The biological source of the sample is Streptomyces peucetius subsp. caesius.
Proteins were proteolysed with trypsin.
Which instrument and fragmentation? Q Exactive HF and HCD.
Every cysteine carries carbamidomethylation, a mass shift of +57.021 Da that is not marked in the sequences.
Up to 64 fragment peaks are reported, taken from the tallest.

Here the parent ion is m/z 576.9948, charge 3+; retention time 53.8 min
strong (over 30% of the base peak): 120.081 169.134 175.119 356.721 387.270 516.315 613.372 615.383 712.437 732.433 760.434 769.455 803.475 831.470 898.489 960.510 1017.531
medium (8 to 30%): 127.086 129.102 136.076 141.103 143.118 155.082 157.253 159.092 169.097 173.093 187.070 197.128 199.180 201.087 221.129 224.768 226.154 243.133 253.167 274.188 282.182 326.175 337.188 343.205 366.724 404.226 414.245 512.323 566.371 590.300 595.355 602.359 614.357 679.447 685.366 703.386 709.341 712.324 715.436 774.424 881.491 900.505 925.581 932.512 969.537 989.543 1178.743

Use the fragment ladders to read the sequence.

Neutral mass 1727.963 Da (precursor m/z 576.9948, 3+).

y ions in order from the C-terminus, measured from water plus a proton (19.018):
y1 175.119: +156.101 = R
y2 274.188: +99.069 = V
y3 387.270: +113.082 = L/I
y4 516.315: +129.045 = E
y5 615.383: +99.068 = V
y6 712.437: +97.054 = P
y7 769.455: +57.018 = G
y8 898.489: +129.034 = E
y9 969.537: +71.048 = A
Step from the final y ion to the whole peptide (MH+): 759.43 = residues not identified by this step

b series read N-terminus first; origin at a proton (1.007):
b ion 512.323: +511.316 = residues not identified by this step
b ion 613.372: +101.049 = T
b ion 760.434: +147.062 = F
b ion 831.470: +71.036 = A
b ion 960.510: +129.040 = E
b ion 1017.531: +57.021 = G

From these steps alone: {511.316}TFAEGPVELVR. Each L may be isoleucine.

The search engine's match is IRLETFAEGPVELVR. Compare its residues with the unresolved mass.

511.316: IRLE, 511.312 by calculation
Calculated mass 1727.957 Da; observed 1727.963 Da.

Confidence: 99%
Assignments: 175.119: y1 +R, 274.188: y2 +V, 387.270: y3 +L, 516.315: y4 +E, 615.383: y5 +V, 712.437: y6 +P, 356.721: y6++, 769.455: y7 +G, 898.489: y8 +E, 969.537: y9 +A, 512.323: b4, 613.372: b5 +T, 760.434: b6 +F, 831.470: b7 +A, 960.510: b8 +E, 1017.531: b9 +G, 253.167: b2-NH3, 127.086: b2-NH3++, 595.355: b5-H2O, 803.475: a7, 989.543: a9, 155.082: internal GP, 169.134: internal PV-CO, 173.093: internal AE-CO, 187.070: internal EG, 197.128: internal PV, 201.087: internal AE, 243.133: internal LE, 120.081: immonium F